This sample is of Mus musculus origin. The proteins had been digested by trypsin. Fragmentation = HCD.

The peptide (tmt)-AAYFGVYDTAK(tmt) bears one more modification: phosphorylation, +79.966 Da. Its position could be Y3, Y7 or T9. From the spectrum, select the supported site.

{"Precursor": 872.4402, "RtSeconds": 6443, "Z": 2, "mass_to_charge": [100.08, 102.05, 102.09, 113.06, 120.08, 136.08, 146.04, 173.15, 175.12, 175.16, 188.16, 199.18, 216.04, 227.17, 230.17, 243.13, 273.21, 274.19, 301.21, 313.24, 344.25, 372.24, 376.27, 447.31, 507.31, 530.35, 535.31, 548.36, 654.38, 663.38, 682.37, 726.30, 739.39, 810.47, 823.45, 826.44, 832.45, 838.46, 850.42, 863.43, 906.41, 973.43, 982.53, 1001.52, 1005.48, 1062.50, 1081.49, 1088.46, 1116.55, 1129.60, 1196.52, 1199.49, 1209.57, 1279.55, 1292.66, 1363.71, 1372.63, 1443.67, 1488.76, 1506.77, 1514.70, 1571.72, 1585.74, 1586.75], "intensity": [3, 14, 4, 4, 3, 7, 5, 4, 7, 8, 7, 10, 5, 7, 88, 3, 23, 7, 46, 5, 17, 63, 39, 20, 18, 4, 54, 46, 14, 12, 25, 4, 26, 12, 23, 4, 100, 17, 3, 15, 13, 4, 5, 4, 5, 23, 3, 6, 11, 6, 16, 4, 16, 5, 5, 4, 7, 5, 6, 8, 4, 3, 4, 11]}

For y3+ at 548.36, y4+ at 663.38 and b8+ at 1196.52, Y7 gives a match and placement on T9 gives none. b3+ at 535.31, b4+ at 682.37 and b5+ at 739.39: consistent with Y7, not with Y3. Modification site Y7, peptide (tmt)-AAYFGVY(ph)DTAK(tmt).

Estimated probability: 0.99
Identified fragments:
  230.17 tag ion
  372.24 b2+
  535.31 b3+
  548.36 y3+
  301.21 b1+
  376.27 y1+
  739.39 b5+
  682.37 b4+
  273.21 a1+
  1062.50 y7+
  823.45 parent-H3PO4++
  447.31 y2+
  507.31 a3+
  344.25 a2+
  838.46 b6+
  1209.57 y8+
  1196.52 b8+
  863.43 parent-H2O++
  654.38 a4+
  906.41 y5+
  810.47 a6+
  663.38 y4+
  1372.63 y9+
  136.08 immonium Y
  1005.48 y6+
  1443.67 y10+
  1279.55 b9-H2O+
  216.04 immonium Y(ph)
  530.35 y3-H2O+
  1081.49 b7+
  120.08 immonium F